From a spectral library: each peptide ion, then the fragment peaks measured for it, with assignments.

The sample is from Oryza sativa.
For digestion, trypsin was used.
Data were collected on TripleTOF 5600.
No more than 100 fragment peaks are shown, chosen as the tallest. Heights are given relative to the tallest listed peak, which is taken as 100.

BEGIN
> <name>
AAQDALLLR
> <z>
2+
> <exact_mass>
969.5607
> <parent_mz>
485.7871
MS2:
101.07 [11] (immonium Q)
115.09 [8] (a2)
143.08 [13] (b2)
175.12 [4] (y1)
183.08 [1]
200.10 [3] (int AQ)
210.02 [4]
211.03 [2]
211.18 [1]
216.10 [2] (int QD-28)
220.06 [1]
224.99 [1]
226.08 [3]
227.07 [2]
227.18 [2] (int LL)
239.09 [2]
243.15 [2] (a3)
244.09 [9] (int QD)
251.13 [8]
256.17 [1]
258.02 [2]
258.11 [3]
269.14 [2]
270.13 [2]
271.14 [11] (b3)
288.20 [21] (y2)
298.10 [3]
300.16 [3] (int DAL)
315.13 [6] (int AQD)
329.15 [4]
369.14 [4] (b4-17)
371.19 [2]
383.19 [6]
386.17 [11] (b4)
401.29 [45] (y3)
405.75 [10] (y7-18(2+))
406.24 [2] (y7-17(2+))
411.19 [7]
413.24 [3]
414.75 [10] (y7(2+))
429.21 [2] (a5)
439.20 [2] (b5-18)
450.27 [2] (y8(2+))
457.20 [5] (b5)
468.98 [2]
469.29 [1]
480.18 [2]
480.24 [5]
514.37 [35] (y4)
524.27 [3]
525.27 [2]
533.31 [1]
570.29 [6] (b6)
585.41 [41] (y5)
631.38 [2]
632.37 [3]
643.42 [1]
666.35 [2] (b7-17)
682.43 [1] (y6-18)
683.37 [5] (b7)
700.44 [100] (y6)
793.46 [1]
796.46 [2] (b8)
810.47 [1] (y7-18)
811.47 [17] (y7-17)
812.46 [2]
828.49 [57] (y7)
899.54 [4] (y8)
909.52 [1]
946.54 [3]
970.57 [12] (precursor)
END
Posterior probability: 0.99